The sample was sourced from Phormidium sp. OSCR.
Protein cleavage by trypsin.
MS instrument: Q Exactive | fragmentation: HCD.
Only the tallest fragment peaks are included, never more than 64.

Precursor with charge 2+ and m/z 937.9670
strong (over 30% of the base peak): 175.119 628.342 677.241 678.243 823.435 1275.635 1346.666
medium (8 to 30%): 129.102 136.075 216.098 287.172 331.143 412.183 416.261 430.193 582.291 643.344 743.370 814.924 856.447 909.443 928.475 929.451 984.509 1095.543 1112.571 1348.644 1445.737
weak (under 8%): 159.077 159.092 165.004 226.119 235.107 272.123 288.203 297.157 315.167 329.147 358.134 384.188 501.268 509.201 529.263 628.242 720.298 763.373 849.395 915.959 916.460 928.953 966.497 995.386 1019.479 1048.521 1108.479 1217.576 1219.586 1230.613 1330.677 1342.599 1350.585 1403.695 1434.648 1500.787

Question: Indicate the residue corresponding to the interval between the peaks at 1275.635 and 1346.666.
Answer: A difference of 71.031 is observed; it matches alanine (A), residue mass 71.037.

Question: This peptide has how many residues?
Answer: It has 17 residues.

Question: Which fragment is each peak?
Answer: y1 at 175.12, y2 at 288.20, y3 at 416.26, y5 at 628.34, y6 at 743.37, y7 at 856.45, y8 at 984.51, y9 at 1112.57, y10 at 1275.64, y11 at 1346.67, y12 at 1445.74, b2 at 159.08, b3 at 216.10, b4 at 315.17, b5 at 430.19, b6 at 529.26, b10 at 1019.48, y8-18 at 966.50, y9-17 at 1095.54, b4-18 at 297.16, b5-18 at 412.18, b7-18 at 582.29, a4 at 287.17, a6 at 501.27, precursor-18^2 at 928.95, precursor-17^2 at 929.45, int. AY at 235.11, int. GVD at 272.12, int. GGVD at 329.15, imm Y at 136.08

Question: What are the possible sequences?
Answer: TGGVDVAYQQLDPDQIR, probability 99%

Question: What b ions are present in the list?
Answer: b2, b3, b4, b5, b6 and b10.

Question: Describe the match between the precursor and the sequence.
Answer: Expected m/z 937.9658; deviation +1.3 ppm.

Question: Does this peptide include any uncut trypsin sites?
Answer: None present.

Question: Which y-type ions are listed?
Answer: y1, y2, y3, y5, y6, y7, y8, y9, y10, y11 and y12.